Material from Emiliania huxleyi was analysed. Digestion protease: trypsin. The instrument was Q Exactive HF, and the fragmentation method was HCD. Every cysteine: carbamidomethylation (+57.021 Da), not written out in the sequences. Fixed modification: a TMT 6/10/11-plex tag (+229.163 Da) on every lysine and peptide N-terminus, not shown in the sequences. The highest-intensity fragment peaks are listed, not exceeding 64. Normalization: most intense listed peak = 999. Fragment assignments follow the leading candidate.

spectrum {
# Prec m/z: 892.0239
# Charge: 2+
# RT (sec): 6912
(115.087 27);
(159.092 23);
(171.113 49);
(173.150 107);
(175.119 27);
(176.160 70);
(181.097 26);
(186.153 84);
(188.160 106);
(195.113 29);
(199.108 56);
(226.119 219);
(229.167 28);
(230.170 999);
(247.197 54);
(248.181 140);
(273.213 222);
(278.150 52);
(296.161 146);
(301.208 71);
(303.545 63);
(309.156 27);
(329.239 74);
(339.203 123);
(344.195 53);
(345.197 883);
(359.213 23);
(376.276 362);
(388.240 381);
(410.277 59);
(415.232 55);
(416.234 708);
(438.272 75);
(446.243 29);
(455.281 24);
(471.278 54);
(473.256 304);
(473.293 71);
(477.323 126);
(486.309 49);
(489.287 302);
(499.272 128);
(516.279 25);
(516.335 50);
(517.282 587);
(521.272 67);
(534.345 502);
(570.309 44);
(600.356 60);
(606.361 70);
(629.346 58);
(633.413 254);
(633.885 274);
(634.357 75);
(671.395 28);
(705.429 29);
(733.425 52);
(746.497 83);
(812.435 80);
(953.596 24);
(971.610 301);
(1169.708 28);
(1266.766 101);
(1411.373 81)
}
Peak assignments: {"171.113": "internal TP-CO", "181.097": "internal TP-H2O", "195.113": "internal PP", "199.108": "internal TP", "226.119": "internal PQ", "230.170": "tag ion", "278.150": "internal TPP-H2O", "296.161": "internal TPP", "339.203": "internal PQL", "345.197": "b1", "376.276": "y1", "388.240": "a2", "416.234": "b2", "438.272": "internal PQLV", "477.323": "y2", "486.309": "y7++", "489.287": "a3", "499.272": "b3-H2O", "516.335": "y3-H2O", "517.282": "b3", "521.272": "internal PPTPQ", "534.345": "y3", "633.413": "y4", "633.885": "y10++", "634.357": "internal PPTPQL", "746.497": "y5", "812.435": "b6", "953.596": "y7-H2O", "971.610": "y7", "1169.708": "y9", "1266.766": "y10"}
Putative peptide: DATPPTPQLVGTK
P(correct): 99%
Close rivals: n/a
PTMs: only the fixed ones
Formula: C74[13C]8H137N17[15N]2O24
Calculated mass: 1782.0293 Da
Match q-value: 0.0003